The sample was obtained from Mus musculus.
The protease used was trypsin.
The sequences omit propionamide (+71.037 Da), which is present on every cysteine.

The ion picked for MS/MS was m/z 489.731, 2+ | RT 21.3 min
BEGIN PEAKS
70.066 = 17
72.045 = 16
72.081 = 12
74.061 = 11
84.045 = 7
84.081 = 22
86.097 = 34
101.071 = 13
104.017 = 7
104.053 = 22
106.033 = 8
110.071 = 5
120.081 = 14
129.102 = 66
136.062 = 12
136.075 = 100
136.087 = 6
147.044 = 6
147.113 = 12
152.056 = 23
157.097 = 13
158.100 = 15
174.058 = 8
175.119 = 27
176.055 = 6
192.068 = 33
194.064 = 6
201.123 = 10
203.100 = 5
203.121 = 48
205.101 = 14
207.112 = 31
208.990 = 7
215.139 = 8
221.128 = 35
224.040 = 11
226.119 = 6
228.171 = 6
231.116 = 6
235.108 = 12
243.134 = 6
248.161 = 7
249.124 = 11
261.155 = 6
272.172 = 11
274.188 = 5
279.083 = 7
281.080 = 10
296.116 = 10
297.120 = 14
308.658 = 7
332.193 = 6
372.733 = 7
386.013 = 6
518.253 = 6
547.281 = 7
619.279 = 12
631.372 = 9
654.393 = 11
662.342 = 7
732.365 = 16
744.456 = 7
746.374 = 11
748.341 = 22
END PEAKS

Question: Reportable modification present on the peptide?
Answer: No modifications to list.

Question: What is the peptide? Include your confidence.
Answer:
  MVTEDEVR (0.98)

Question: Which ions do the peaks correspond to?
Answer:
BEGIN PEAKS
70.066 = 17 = unknown
72.045 = 16 = unknown
72.081 = 12 = imm. V
74.061 = 11 = imm. T
84.045 = 7 = imm. E-18
84.081 = 22 = unknown
86.097 = 34 = unknown
101.071 = 13 = unknown
104.017 = 7 = unknown
104.053 = 22 = imm. M
106.033 = 8 = unknown
110.071 = 5 = unknown
120.081 = 14 = unknown
129.102 = 66 = unknown
136.062 = 12 = unknown
136.075 = 100 = unknown
136.087 = 6 = unknown
147.044 = 6 = unknown
147.113 = 12 = unknown
152.056 = 23 = unknown
157.097 = 13 = unknown
158.100 = 15 = unknown
174.058 = 8 = unknown
175.119 = 27 = y1
176.055 = 6 = unknown
192.068 = 33 = unknown
194.064 = 6 = unknown
201.123 = 10 = unknown
203.100 = 5 = unknown
203.121 = 48 = a2
205.101 = 14 = unknown
207.112 = 31 = unknown
208.990 = 7 = unknown
215.139 = 8 = unknown
221.128 = 35 = unknown
224.040 = 11 = unknown
226.119 = 6 = unknown
228.171 = 6 = unknown
231.116 = 6 = b2
235.108 = 12 = unknown
243.134 = 6 = unknown
248.161 = 7 = unknown
249.124 = 11 = unknown
261.155 = 6 = unknown
272.172 = 11 = unknown
274.188 = 5 = y2
279.083 = 7 = unknown
281.080 = 10 = unknown
296.116 = 10 = unknown
297.120 = 14 = unknown
308.658 = 7 = unknown
332.193 = 6 = unknown
372.733 = 7 = unknown
386.013 = 6 = unknown
518.253 = 6 = y4
547.281 = 7 = unknown
619.279 = 12 = unknown
631.372 = 9 = unknown
654.393 = 11 = unknown
662.342 = 7 = unknown
732.365 = 16 = unknown
744.456 = 7 = unknown
746.374 = 11 = unknown
748.341 = 22 = y6
END PEAKS

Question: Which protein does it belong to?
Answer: Large ribosomal subunit protein mL39 (Mrpl39, Q9JKF7), residues 320 to 327.